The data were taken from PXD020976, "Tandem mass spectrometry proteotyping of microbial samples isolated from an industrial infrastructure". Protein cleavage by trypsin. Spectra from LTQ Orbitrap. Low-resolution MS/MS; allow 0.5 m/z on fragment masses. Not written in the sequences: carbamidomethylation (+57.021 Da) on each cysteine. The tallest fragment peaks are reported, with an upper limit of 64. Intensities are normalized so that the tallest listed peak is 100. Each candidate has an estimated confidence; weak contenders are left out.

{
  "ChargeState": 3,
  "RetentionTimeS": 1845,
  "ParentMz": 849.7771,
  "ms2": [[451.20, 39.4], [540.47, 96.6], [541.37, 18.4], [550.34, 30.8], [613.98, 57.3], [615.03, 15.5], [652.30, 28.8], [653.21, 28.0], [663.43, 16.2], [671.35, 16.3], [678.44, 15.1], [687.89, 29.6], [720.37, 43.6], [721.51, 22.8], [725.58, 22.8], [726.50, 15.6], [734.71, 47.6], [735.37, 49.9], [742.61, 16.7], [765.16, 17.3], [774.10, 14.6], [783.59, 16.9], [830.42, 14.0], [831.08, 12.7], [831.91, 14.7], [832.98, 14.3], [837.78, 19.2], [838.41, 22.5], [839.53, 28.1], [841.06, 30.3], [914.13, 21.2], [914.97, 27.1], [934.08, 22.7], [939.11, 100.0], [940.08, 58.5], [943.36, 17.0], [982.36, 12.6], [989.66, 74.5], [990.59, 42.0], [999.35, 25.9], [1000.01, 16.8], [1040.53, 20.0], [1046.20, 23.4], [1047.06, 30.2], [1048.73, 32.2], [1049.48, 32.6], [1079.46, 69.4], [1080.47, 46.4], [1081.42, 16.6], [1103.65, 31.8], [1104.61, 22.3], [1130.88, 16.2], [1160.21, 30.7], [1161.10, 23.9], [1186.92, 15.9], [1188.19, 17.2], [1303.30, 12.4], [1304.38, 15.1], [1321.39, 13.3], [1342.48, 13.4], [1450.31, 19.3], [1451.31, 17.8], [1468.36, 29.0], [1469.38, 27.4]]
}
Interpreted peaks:
451.20,y(3)
550.34,y(4)
663.43,y(5)
720.37,y(6)
982.36,y(8)
1079.46,y(9)
540.47,y(9)++
613.98,y(10)++
939.11,y(16)++
989.66,y(17)++
1046.20,y(18)++
1103.65,y(19)++
1160.21,y(20)++
734.71,b(13)++
783.59,b(14)++
841.06,b(15)++
943.36,b(17)++
999.35,b(18)++
1049.48,b(19)++
1130.88,b(20)++
1186.92,b(21)++
652.30,b(12)-H2O++
831.91,b(15)-H2O++
934.08,b(17)-H2O++
671.35,b(6) or y(11)++
721.51,y(6) M+1
1080.47,y(9) M+1
Shortlist:
1) EVLDLTPSHTLDFPDFGLVYLR: near certain, 99%
Chemical formula: C119H179N27O35
Precursor mass error: +1.5 ppm
Protein: Aldoketomutase (gloA_1, A0A2P4RMC3)
Position in protein: 23-44